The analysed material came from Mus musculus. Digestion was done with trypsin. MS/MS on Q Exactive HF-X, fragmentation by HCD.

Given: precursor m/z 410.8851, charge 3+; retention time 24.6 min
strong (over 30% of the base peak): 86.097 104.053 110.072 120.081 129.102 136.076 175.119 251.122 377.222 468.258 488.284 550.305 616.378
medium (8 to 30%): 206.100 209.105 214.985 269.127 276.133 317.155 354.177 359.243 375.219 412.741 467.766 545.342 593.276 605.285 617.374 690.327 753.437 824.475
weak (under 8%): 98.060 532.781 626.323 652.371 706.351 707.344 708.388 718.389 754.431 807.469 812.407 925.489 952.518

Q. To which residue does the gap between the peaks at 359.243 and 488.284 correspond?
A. It works out to 129.041, which fits glutamate (E) (residue mass 129.043).

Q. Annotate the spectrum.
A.
imm(M): 104.053
y(1): 175.119
imm(L/I): 86.097
imm(F): 120.081
y(9) 2+: 550.305
a(2): 251.122
imm(H): 110.072
y(5): 616.378
y(4): 488.284
y(8)-NH3 2+: 468.258
y(6) 2+: 377.222
y(7): 824.475
y(8)-H2O 2+: 467.766
y(6): 753.437
y(3): 359.243
internal FQ: 276.133
y(7) 2+: 412.741
internal AH: 209.105

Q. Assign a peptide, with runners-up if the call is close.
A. MFQAHKEAIR
Match confidence: 99%

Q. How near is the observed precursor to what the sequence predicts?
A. Theoretical m/z = 410.8852, thus error = -0.4 ppm.

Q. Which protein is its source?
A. pre-mRNA 3' end processing protein WDR33 (Wdr33, Q8K4P0), residues 197 to 206.

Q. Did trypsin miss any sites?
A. 1 in total, after K6.

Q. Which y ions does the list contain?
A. y1, y3, y4, y5, y6, y7 and y9.